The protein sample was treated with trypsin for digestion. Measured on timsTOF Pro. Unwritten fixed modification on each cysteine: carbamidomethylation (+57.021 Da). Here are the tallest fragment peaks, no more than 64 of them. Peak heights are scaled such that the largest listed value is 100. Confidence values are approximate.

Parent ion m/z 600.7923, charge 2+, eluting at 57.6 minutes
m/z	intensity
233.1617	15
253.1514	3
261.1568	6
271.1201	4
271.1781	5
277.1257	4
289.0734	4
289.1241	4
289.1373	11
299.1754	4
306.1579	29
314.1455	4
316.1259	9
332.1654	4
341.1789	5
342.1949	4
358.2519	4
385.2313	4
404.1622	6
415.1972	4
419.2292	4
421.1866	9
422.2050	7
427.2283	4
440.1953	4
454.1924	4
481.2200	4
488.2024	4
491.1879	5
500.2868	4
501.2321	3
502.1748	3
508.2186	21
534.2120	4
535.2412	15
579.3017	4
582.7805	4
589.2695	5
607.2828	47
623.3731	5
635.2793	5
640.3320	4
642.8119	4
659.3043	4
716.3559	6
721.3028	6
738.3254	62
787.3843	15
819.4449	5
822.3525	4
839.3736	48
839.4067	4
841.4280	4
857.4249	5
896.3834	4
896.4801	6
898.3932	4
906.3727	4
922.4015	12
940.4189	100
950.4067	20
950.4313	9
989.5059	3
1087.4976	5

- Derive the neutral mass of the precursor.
  Evaluating 2 × (m/z − 1.00728) gives 1199.570 Da.

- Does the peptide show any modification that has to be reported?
  Modifications to report: none.

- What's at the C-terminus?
  That is arginine (R).

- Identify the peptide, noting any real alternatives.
  LFTTMVSDMR
Match probability: 0.99
Also possible: nothing close

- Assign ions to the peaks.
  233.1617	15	a2
253.1514	3	unknown
261.1568	6	b2
271.1201	4	unknown
271.1781	5	unknown
277.1257	4	unknown
289.0734	4	unknown
289.1241	4	unknown
289.1373	11	y2-NH3
299.1754	4	unknown
306.1579	29	y2
314.1455	4	unknown
316.1259	9	unknown
332.1654	4	internal TMV
341.1789	5	unknown
342.1949	4	unknown
358.2519	4	unknown
385.2313	4	unknown
404.1622	6	y3-NH3
415.1972	4	unknown
419.2292	4	unknown
421.1866	9	y3
422.2050	7	unknown
427.2283	4	unknown
440.1953	4	unknown
454.1924	4	unknown
481.2200	4	unknown
488.2024	4	unknown
491.1879	5	y4-NH3
500.2868	4	unknown
501.2321	3	unknown
502.1748	3	unknown
508.2186	21	y4
534.2120	4	unknown
535.2412	15	y9-H2O²⁺
579.3017	4	unknown
582.7805	4	unknown
589.2695	5	y5-H2O
607.2828	47	y5
623.3731	5	unknown
635.2793	5	unknown
640.3320	4	unknown
642.8119	4	unknown
659.3043	4	unknown
716.3559	6	unknown
721.3028	6	y6-NH3
738.3254	62	y6
787.3843	15	unknown
819.4449	5	unknown
822.3525	4	y7-NH3
839.3736	48	y7
839.4067	4	unknown
841.4280	4	unknown
857.4249	5	unknown
896.3834	4	unknown
896.4801	6	unknown
898.3932	4	unknown
906.3727	4	unknown
922.4015	12	y8-H2O
940.4189	100	y8
950.4067	20	unknown
950.4313	9	unknown
989.5059	3	unknown
1087.4976	5	y9

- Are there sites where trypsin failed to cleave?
  The peptide contains none.